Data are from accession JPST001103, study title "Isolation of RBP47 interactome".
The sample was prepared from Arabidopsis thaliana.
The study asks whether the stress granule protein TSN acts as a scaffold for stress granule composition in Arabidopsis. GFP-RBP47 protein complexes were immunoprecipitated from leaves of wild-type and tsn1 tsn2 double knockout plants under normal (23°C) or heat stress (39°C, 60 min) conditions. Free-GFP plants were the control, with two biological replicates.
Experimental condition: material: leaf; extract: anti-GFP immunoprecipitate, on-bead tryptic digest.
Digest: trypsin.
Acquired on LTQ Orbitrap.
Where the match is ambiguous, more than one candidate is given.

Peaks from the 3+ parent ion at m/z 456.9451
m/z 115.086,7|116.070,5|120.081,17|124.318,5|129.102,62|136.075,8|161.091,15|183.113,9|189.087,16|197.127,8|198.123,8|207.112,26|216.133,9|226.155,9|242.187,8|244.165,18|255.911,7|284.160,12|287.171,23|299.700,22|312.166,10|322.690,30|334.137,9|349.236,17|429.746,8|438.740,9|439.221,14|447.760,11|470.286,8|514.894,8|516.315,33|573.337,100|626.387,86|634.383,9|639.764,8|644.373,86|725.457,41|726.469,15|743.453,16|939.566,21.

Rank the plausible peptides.
* TSLKPVVAGGSKPK (near certain)

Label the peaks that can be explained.
129.102: y1-H2O | 161.091: a2 | 189.087: b2 | 197.127: internal PV | 198.123: internal SK-H2O | 216.133: internal SK | 226.155: y2-H2O | 242.187: internal LK | 244.165: y2 | 284.160: b3-H2O | 287.171: y6^2+ | 322.690: y7^2+ | 470.286: y10^2+ | 516.315: y5 | 573.337: y6 | 626.387: b6 | 644.373: y7 | 725.457: b7 | 939.566: y10

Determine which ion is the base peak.
Ion y6 is the peak at m/z 573.337: the last 6 residues (GGSKPK), charge 1+.